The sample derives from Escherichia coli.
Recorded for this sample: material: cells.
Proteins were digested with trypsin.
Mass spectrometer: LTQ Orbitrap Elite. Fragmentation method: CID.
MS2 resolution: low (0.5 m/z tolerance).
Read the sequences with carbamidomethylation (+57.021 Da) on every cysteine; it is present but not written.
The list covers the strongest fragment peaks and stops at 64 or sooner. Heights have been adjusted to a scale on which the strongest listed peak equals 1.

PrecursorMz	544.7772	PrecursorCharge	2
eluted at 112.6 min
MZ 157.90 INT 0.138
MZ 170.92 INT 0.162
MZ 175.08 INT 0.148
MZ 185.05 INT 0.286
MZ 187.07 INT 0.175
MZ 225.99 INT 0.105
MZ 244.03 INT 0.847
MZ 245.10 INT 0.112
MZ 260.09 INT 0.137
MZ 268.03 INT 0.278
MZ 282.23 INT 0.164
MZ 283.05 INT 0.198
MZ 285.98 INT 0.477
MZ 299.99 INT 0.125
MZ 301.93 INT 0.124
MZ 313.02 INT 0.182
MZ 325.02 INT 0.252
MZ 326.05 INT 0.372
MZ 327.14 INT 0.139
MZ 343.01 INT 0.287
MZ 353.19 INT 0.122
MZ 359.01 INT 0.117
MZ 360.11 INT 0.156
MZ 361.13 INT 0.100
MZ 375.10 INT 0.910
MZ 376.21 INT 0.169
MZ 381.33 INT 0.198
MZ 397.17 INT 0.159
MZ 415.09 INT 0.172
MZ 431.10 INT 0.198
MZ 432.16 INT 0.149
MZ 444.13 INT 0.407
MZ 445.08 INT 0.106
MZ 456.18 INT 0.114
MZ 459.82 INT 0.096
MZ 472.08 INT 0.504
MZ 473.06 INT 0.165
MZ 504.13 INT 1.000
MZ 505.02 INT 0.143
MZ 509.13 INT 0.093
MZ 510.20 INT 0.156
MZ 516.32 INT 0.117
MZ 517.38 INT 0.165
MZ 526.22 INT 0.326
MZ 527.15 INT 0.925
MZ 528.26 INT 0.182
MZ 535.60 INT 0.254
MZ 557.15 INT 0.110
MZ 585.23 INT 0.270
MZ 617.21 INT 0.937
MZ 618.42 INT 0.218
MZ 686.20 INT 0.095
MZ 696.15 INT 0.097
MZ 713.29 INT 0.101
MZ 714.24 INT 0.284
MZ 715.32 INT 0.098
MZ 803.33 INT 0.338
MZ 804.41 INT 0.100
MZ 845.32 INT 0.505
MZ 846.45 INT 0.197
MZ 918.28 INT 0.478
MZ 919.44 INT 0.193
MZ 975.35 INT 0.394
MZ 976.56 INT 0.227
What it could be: {"LGDWLEMPK": "99%"}
Mods: none
Molecular formula: C50H77N11O14S
Calculated monoisotopic mass: 1087.5372 Da
Matched intensity: 54%
Cleavages seen: 7 of 8
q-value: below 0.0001
From protein: Mechanosensing system component YbdG (ybdG, P0AAT4)
Protein positions: 204-212
Species: Escherichia coli
Order not fixed by the main ion series: P8-K9
Peak labels:
* 504.13 = y4
* 617.21 = y5
* 375.10 = y3
* 244.03 = y2
* 845.32 = b7
* 472.08 = b4
* 918.28 = y7
* 285.98 = b3
* 975.35 = y8
* 803.33 = y6
* 714.24 = b6
* 268.03 = b3-18
* 585.23 = b5
* 535.60 = p-18^2
* 846.45 = b7 M+1
* 919.44 = y7 M+1
* 376.21 = y3 M+1
* 473.06 = b4 M+1
* 170.92 = b2
* 505.02 = y4 M+1
* 804.41 = y6 M+1
* 715.32 = b6 M+1
* 696.15 = b6-18
* 459.82 = y7^2